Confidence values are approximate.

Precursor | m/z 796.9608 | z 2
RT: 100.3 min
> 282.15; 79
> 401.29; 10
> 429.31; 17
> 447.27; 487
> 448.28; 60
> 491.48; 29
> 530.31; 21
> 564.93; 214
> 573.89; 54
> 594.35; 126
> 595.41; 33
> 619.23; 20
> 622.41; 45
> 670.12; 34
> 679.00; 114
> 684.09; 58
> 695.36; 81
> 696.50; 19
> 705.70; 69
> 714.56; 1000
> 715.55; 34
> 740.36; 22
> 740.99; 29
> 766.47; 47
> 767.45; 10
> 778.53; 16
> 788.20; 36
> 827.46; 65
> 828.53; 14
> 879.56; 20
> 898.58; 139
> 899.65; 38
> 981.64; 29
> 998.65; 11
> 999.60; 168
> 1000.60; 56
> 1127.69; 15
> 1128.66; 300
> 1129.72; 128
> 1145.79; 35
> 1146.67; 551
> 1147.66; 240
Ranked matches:
* (tmt)-ELLELATFPLAF	90%
Modifications: a TMT 6/10/11-plex tag on the N-terminus
Elemental formula: C75[13C]4H122N13[15N]O20
Calculated monoisotopic mass: 1591.9064 Da
Precursor error: +0.4 ppm
Matched intensity: 80%
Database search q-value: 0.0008
Observed mass: 1591.907 Da
Order not fixed by the main ion series: E1-E4, P9-F12
Ion assignments: [(447.27, "y4"), (448.28, "y4 M+1"), (594.35, "y5"), (595.41, "y5 M+1"), (695.36, "y6"), (714.56, "b4"), (715.55, "b4 M+1"), (766.47, "y7"), (767.45, "y7 M+1"), (788.20, "precursor-H2O 2+"), (827.46, "b5"), (828.53, "b5 M+1"), (898.58, "b6"), (899.65, "b6 M+1"), (981.64, "b7-H2O"), (999.60, "b7"), (1000.60, "b7 M+1"), (1128.66, "b8-H2O"), (1129.72, "b8-H2O M+1"), (1146.67, "b8"), (1147.66, "b8 M+1")]

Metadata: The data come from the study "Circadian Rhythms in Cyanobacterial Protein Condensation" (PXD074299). The sample material stems from Synechococcus elongatus PCC 7942 = FACHB-805. Sample conditions: strain: PCC 7942; time: dawn; extract: insoluble pellet fraction. The proteins underwent trypsin digestion. The instrument in this experiment was Orbitrap Fusion Lumos; ions were fragmented by CID. Fragment m/z values are accurate only to about 0.5.